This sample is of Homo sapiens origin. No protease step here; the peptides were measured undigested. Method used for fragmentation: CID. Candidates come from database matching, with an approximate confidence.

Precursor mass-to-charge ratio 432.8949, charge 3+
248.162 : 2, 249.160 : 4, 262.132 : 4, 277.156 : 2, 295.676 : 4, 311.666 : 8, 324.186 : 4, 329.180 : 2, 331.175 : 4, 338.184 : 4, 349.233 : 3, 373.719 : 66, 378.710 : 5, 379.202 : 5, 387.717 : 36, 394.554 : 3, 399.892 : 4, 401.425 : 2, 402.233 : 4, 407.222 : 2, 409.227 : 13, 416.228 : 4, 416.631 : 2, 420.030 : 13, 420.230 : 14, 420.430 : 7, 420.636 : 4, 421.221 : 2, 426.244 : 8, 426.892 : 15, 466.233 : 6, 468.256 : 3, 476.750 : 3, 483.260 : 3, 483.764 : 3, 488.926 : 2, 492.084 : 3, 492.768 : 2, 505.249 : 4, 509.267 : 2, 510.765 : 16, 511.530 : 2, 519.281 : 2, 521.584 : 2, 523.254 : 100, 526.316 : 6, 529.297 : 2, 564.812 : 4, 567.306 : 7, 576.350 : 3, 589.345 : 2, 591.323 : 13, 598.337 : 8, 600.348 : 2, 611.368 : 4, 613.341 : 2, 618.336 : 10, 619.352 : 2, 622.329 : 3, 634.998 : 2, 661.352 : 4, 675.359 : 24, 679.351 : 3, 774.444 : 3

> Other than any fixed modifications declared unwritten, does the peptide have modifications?
No, none to report.

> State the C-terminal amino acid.
Lysine [K].

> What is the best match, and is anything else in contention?
YLRGGAGVGSMTK - very strong

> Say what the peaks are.
248.162 -> y2+, 249.160 -> a2+, 262.132 -> y5++, 277.156 -> b2+, 311.666 -> y6++, 329.180 -> b7-H2O++, 331.175 -> y7-H2O++, 338.184 -> b7++, 378.710 -> b8-H2O++, 379.202 -> y3+, 387.717 -> b8++, 407.222 -> b9-H2O++, 416.228 -> b9++, 426.892 -> parent-H2O+++, 466.233 -> y4+, 505.249 -> y5-H2O+, 510.765 -> y11++, 523.254 -> y5+, 529.297 -> b5-H2O+, 567.306 -> y12++, 618.336 -> b6+, 622.329 -> y6+, 675.359 -> b7+, 679.351 -> y7+

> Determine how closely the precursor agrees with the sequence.
Expected m/z 432.8958; deviation -2.1 ppm.

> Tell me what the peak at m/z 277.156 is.
The peak at m/z 277.156 is b2+: the first 2 residues (YL), charge 1+.